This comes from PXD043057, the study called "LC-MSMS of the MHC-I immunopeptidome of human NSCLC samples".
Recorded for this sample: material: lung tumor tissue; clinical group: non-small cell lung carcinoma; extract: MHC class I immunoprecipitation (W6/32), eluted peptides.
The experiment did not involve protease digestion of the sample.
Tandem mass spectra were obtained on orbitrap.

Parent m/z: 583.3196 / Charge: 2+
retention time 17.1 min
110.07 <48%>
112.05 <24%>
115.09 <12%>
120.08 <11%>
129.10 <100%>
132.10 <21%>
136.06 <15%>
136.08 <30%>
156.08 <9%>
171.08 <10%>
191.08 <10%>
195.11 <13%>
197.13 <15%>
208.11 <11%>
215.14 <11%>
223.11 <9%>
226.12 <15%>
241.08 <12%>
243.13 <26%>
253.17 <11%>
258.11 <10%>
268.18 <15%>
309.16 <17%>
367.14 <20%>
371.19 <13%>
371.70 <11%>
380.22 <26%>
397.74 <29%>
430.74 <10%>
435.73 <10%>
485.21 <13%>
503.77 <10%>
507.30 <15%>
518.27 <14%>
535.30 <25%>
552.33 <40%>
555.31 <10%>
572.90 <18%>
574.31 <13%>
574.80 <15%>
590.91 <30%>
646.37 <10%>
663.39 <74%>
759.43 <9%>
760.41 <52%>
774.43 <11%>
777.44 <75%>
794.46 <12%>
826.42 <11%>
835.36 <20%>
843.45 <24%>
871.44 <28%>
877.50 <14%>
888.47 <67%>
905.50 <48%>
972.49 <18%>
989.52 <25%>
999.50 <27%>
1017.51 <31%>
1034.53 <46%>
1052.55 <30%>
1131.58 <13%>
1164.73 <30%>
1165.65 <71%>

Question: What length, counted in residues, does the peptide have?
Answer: 9 amino acid residues.

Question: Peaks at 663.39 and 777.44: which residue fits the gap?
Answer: The distance between the peaks is 114.05, which fits the residue mass of asparagine (N), 114.04.

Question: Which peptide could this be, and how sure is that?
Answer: KRSYKNQEL, 99%

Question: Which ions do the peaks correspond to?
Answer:
- 132.10: y1
- 535.30: b4
- 663.39: b5
- 777.44: b6
- 905.50: b7
- 243.13: y2-H2O
- 371.19: y3-H2O
- 268.18: b2-NH3
- 518.27: b4-NH3
- 646.37: b5-NH3
- 759.43: b6-H2O
- 760.41: b6-NH3
- 380.22: b6-H2O++
- 888.47: b7-NH3
- 1017.51: b8-NH3
- 507.30: a4
- 877.50: a7
- 258.11: internal-QE
- 136.08: imm. Y

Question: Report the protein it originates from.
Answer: Beta-catenin-like protein 1 (CTNNBL1, Q8WYA6), residues 91 to 99.